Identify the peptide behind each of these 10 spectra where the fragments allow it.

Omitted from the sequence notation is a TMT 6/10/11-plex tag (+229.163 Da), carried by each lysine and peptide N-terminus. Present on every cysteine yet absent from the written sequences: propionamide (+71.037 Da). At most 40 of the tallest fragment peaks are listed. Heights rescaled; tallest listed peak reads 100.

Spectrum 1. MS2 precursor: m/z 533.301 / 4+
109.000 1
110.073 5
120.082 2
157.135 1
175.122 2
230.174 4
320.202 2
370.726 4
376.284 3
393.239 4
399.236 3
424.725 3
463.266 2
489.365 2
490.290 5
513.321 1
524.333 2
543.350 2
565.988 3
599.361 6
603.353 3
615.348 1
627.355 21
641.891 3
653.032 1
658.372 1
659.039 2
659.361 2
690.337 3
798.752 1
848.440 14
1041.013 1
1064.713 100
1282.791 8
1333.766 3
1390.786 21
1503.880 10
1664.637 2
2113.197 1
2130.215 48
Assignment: YPHLGQKPGGSDFLR 0.99
Calculated monoisotopic mass: 2129.1788 Da
Peak annotations: 110.073 -> immonium H; 120.082 -> immonium F; 175.122 -> y1; 230.174 -> cleaved tag; 370.726 -> b4(2+); 393.239 -> b1; 399.236 -> b5(2+); 424.725 -> y8(2+); 463.266 -> b6(2+); 490.290 -> b2; 543.350 -> internal GQK; 565.988 -> b12(3+); 599.361 -> a3; 603.353 -> y9(2+); 627.355 -> b3; 641.891 -> b7(2+); 848.440 -> y8; 1282.791 -> b7; 1333.766 -> y10; 1390.786 -> y11; 1503.880 -> y12; 2130.215 -> parent

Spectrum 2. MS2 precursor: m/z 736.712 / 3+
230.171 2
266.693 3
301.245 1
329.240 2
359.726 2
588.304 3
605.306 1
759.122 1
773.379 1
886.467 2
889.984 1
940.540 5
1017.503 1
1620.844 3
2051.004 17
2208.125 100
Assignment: GWDQGLLGMCEGEKR 0.90
Calculated monoisotopic mass: 2207.1233 Da
Peak annotations: 230.171 -> cleaved tag; 266.693 -> y2(2+); 359.726 -> y4(2+); 588.304 -> b3; 605.306 -> y8(2+); 773.379 -> b5; 886.467 -> b6; 1017.503 -> b14(2+); 1620.844 -> y12; 2208.125 -> parent

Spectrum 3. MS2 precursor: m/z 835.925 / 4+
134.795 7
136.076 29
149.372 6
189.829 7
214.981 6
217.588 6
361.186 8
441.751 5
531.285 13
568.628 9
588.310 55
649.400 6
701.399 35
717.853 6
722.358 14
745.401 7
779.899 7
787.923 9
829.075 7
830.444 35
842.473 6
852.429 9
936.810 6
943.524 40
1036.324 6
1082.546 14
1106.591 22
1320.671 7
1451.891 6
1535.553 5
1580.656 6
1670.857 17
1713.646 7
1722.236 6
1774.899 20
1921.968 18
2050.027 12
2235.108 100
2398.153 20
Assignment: EQPLDEEM(ox)KEAFQNAYLELGGLGER 0.99
Calculated monoisotopic mass: 3339.6699 Da
Peak annotations: 136.076 -> immonium Y; 361.186 -> y3; 531.285 -> y5; 588.310 -> y6; 701.399 -> y7; 787.923 -> b9(2+); 830.444 -> y8; 852.429 -> b10(2+); 943.524 -> y9; 1082.546 -> b14(2+); 1106.591 -> y10; 1320.671 -> b18(2+); 1670.857 -> parent(2+); 1774.899 -> b11; 1921.968 -> b12; 2050.027 -> b13; 2235.108 -> b15; 2398.153 -> b16

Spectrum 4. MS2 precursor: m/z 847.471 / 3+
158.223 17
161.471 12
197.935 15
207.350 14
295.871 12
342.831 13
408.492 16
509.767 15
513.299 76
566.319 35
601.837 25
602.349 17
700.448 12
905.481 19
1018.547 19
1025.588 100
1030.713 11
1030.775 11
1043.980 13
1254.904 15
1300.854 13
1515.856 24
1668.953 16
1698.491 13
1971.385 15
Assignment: NVFDEAILAALEPPETQPK 0.60
Peak annotations: 513.299 -> y7(2+); 1018.547 -> b7; 1025.588 -> y7

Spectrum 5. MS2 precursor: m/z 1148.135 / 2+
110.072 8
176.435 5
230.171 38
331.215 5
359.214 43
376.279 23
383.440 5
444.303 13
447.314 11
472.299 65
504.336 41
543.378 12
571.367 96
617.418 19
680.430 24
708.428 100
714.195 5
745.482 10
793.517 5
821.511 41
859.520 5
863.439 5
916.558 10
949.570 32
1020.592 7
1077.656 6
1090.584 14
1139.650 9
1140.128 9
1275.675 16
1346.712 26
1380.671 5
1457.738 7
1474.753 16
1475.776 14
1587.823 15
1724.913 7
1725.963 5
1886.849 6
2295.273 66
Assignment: EIVHIQAGQCGNQIGAK 0.50; or EIVHLQAGQCGNQIGAK 0.50
I/L variants: identical fragment masses.
Peak annotations (first sequence): 110.072 -> immonium H; 230.171 -> cleaved tag; 331.215 -> a1; 359.214 -> b1; 376.279 -> y1; 444.303 -> a2; 447.314 -> y2; 472.299 -> b2; 504.336 -> y3; 543.378 -> a3; 571.367 -> b3; 617.418 -> y4; 680.430 -> a4; 708.428 -> b4; 745.482 -> y5; 793.517 -> a5; 821.511 -> b5; 859.520 -> y6; 916.558 -> y7; 949.570 -> b6; 1020.592 -> b7; 1090.584 -> y8; 1275.675 -> y10; 1346.712 -> y11; 1457.738 -> y12-NH3; 1474.753 -> y12; 1724.913 -> y14; 2295.273 -> parent

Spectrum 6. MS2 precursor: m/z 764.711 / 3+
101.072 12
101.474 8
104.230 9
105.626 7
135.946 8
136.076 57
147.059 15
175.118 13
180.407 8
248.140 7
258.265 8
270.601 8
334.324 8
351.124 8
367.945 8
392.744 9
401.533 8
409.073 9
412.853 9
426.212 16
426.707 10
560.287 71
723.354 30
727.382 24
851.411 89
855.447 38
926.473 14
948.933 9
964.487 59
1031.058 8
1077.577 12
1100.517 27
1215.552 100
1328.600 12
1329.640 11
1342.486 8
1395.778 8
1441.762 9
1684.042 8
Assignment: SNEYQLIDCAQYFLER 0.99
Calculated monoisotopic mass: 2291.1095 Da
Peak annotations: 101.072 -> immonium Q; 136.076 -> immonium Y; 175.118 -> y1; 560.287 -> b3; 723.354 -> b4; 727.382 -> y5; 851.411 -> b5; 855.447 -> y6; 926.473 -> y7; 964.487 -> b6; 1077.577 -> b7; 1100.517 -> y8; 1215.552 -> y9

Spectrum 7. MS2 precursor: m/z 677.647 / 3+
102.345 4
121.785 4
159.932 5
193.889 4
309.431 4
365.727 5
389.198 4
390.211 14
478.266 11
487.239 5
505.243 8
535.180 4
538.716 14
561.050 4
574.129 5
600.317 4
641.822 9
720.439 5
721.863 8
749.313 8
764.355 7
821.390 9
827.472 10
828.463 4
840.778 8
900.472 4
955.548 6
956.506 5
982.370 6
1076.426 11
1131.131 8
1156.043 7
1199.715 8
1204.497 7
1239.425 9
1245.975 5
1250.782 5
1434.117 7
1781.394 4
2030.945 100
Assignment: RPGATDGAPDDEDDGASR 0.90
Calculated monoisotopic mass: 2029.9140 Da
Peak annotations: 390.211 -> y4; 478.266 -> b8(2+); 505.243 -> y5; 538.716 -> y10(2+); 641.822 -> b11(2+); 749.313 -> y7; 827.472 -> b6; 1076.426 -> y10; 2030.945 -> parent

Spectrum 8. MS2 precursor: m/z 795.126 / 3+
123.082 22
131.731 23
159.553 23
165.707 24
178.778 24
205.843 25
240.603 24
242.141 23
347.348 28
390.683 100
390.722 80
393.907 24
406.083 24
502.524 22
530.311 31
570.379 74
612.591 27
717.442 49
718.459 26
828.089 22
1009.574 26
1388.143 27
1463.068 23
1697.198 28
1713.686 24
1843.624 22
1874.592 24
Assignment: CPAPNLLGGPSVFIFPPK 0.60
Peak annotations: 570.379 -> y3; 717.442 -> y4; 1009.574 -> b7

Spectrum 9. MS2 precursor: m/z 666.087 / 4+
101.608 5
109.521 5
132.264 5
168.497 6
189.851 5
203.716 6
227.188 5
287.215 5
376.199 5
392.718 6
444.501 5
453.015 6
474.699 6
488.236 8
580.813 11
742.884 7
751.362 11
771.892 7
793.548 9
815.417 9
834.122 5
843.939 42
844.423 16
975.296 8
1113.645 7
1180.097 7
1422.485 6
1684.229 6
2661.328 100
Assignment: IFCCHGGLSPDLQSMEQIRR 0.60
Peak annotations: 488.236 -> b5(2+); 580.813 -> y9(2+); 751.362 -> b11(2+); 815.417 -> y14(2+); 843.939 -> y15(2+); 2661.328 -> parent

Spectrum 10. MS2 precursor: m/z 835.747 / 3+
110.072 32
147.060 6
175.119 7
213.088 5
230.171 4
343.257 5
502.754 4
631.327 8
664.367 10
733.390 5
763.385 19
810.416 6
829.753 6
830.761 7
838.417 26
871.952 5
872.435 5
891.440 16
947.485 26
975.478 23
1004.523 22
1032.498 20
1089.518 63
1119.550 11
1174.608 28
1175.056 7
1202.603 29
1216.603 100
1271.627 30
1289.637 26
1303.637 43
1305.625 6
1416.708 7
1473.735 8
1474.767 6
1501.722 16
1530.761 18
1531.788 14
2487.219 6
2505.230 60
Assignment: IFCCHGGLSPDLQSMEQIR 0.99
Calculated monoisotopic mass: 2504.2177 Da
Peak annotations: 110.072 -> immonium H; 175.119 -> y1; 213.088 -> internal PD; 230.171 -> cleaved tag; 343.257 -> b1; 664.367 -> b3; 763.385 -> y6; 829.753 -> parent-H2O(3+); 838.417 -> b4; 891.440 -> y7; 947.485 -> a5; 975.478 -> b5; 1004.523 -> y8; 1032.498 -> b6; 1089.518 -> b7; 1119.550 -> y9; 1174.608 -> a8; 1202.603 -> b8; 1216.603 -> y10; 1271.627 -> b9-H2O; 1289.637 -> b9; 1303.637 -> y11; 1416.708 -> y12; 1473.735 -> y13; 1501.722 -> b11; 1530.761 -> y14; 2505.230 -> parent

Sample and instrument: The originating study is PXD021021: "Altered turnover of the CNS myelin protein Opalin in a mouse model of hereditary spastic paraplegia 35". The sample under study is from Mus musculus. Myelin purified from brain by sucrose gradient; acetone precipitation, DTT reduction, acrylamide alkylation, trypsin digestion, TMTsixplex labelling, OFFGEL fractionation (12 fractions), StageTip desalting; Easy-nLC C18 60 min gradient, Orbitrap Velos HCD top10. Proteins were digested with trypsin. Instrument = LTQ Orbitrap Velos. Processing: isotope clusters collapsed and converted to charge 1; other peaks left as measured.